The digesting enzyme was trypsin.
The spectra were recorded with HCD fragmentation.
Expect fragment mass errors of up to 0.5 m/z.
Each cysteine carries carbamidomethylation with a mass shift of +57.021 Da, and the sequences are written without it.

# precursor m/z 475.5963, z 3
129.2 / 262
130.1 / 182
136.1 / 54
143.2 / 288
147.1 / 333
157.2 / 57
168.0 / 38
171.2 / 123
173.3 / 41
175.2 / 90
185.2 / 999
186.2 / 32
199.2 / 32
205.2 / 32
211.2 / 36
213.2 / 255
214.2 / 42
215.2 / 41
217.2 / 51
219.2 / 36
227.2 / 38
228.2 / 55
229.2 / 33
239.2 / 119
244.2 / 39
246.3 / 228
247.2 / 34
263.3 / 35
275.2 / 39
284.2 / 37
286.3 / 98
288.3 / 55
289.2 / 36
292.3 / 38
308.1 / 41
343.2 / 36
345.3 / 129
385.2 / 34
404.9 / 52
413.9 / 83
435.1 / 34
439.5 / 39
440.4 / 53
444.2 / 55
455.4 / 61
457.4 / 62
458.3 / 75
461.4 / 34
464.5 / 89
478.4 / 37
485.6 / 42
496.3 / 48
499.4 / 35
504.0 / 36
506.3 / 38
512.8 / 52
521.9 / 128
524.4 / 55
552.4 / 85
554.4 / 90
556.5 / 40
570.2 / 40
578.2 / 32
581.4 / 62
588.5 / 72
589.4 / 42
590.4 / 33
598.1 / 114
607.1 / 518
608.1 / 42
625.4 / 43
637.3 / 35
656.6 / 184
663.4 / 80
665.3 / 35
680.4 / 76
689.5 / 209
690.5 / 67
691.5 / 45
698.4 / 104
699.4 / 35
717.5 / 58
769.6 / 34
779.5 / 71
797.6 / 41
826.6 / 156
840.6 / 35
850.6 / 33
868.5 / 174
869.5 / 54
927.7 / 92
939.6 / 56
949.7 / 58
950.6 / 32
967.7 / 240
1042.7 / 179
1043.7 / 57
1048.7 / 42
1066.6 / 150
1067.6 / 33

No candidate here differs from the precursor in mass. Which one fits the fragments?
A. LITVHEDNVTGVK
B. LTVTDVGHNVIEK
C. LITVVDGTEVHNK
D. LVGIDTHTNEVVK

It is D, LVGIDTHTNEVVK. Matched b and y ions: 8 for A, 5 for B, 6 for C and 17 for D.

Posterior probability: 99%
What each peak is:
| m/z | ion |
|---|---|
| 129.2 | y1-H2O |
| 147.1 | y1 |
| 185.2 | a2 |
| 213.2 | b2 |
| 246.3 | y2 |
| 345.3 | y3 or y6²⁺ |
| 413.9 | y7²⁺ |
| 464.5 | y8²⁺ |
| 521.9 | y9²⁺ |
| 588.5 | y5 |
| 598.1 | y11-H2O²⁺ |
| 607.1 | y11²⁺ |
| 656.6 | y12²⁺ |
| 689.5 | y6 |
| 690.5 | y6 iso1 |
| 826.6 | y7 |
| 927.7 | y8 |
| 1042.7 | y9 |
| 1043.7 | y9 iso1 |